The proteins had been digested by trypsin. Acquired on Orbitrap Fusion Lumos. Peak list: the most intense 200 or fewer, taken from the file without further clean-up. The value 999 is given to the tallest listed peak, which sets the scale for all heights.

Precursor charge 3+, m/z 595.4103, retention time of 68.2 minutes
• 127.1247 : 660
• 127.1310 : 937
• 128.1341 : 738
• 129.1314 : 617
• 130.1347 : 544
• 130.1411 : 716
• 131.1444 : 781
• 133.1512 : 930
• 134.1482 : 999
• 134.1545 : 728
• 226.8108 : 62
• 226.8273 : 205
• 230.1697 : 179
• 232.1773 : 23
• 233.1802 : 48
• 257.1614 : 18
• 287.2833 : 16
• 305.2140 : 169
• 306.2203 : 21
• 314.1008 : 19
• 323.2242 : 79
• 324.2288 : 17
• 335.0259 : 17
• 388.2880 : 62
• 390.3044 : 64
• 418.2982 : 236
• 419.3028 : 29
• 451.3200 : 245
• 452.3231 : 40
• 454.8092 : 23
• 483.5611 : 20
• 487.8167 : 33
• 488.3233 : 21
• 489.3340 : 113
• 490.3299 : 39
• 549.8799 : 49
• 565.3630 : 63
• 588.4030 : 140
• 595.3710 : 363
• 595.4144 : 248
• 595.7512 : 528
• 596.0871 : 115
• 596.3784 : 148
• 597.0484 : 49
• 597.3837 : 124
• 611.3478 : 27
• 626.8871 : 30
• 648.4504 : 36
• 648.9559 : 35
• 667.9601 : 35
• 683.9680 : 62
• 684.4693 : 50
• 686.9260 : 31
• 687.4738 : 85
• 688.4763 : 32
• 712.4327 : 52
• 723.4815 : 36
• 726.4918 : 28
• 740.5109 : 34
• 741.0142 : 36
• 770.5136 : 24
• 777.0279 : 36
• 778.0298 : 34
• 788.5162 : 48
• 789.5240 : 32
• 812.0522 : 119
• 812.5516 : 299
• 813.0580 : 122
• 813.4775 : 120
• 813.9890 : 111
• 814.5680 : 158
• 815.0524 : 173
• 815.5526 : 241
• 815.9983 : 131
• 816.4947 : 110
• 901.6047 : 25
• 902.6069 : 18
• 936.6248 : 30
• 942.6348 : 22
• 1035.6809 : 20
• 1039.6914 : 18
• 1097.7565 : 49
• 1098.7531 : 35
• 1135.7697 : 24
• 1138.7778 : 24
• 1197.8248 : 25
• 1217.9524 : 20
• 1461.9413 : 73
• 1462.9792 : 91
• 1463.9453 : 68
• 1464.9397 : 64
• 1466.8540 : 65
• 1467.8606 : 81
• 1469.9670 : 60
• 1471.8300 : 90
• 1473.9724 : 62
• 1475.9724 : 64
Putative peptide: (tmtpro)-LAVVTIK(tmtpro)K(tmtpro)
Posterior probability: 0.99
Calculated mass: 1783.2117 Da
Error: -1.5 ppm
Share of listed intensity explained: 69%
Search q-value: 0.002
Neutral mass: 1783.209 Da
Stretches of unproven order: none
Assignments: 134.1482 is reporter; 127.1310 is reporter; 133.1512 is reporter; 131.1444 is reporter; 128.1341 is reporter; 134.1545 is reporter; 130.1411 is reporter; 127.1247 is reporter; 129.1314 is reporter; 130.1347 is reporter; 595.7512 is p³⁺ isotope; 595.4144 is p³⁺; 451.3200 is y1; 418.2982 is b1; 305.2140 is intact tag; 588.4030 is b3; 596.0871 is p³⁺ 2nd isotope; 489.3340 is b2; 687.4738 is b4; 390.3044 is a1; 683.9680 is y7²⁺; 684.4693 is y7²⁺ isotope; 1097.7565 is y4; 788.5162 is b5; 452.3231 is y1 isotope; 648.4504 is y6²⁺; 1098.7531 is y4 isotope; 648.9559 is y6²⁺ isotope; 688.4763 is b4 isotope; 789.5240 is b5 isotope; 419.3028 is b1 isotope; 901.6047 is b6; 770.5136 is b5-H2O; 306.2203 is intact tag isotope; 902.6069 is b6 isotope